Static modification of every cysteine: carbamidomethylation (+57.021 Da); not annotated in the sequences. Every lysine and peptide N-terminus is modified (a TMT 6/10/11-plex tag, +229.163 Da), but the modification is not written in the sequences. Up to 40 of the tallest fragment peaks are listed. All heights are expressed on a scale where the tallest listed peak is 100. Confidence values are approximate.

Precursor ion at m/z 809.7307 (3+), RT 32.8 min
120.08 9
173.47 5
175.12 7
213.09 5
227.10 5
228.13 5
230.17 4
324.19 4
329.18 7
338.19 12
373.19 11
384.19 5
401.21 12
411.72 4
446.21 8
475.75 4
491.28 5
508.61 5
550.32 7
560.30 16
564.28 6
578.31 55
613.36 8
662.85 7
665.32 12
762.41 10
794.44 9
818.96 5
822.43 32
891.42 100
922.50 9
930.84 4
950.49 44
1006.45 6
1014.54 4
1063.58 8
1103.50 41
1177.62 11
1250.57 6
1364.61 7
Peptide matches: {"FGGSPFQINFPDPETYPER": "99%"}
Calculated mass: 2426.1746 Da
Organism: Chaetomium thermophilum
Precursor neutral mass: 2426.170 Da
Residues whose order the peaks leave open: F1-G3, P5-F6, P13-E14, P17-E18
What each peak is:
- y7, 891.42
- b4, 578.31
- b7, 950.49
- y9, 1103.50
- b6, 822.43
- b4-H2O, 560.30
- y3, 401.21
- y5, 665.32
- b9, 1177.62
- int PFQ, 373.19
- imm. F, 120.08
- a7, 922.50
- a6, 794.44
- b8, 1063.58
- y7²⁺, 446.21
- y11, 1364.61
- a4, 550.32
- y1, 175.12
- y10, 1250.57
- y4, 564.28
- y8, 1006.45
- int PD, 213.09
- int IN, 228.13
- y3-NH3, 384.19
- b3, 491.28
- int PE, 227.10
- intact tag, 230.17

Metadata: The sample comes from Thermochaetoides thermophila. The study asks how the thermophilic fungus Chaetomium thermophilum adapts to high temperature. Mycelia grown for 3 days at the minimum, optimum and maximum growth temperatures (30, 50 and 55 °C) were compared by TMT-labelled quantitative proteomics and HILIC-enriched N-glycoproteomics. Enzyme: trypsin. The fragmentation method was HCD, and the measurements were made on Q Exactive Plus.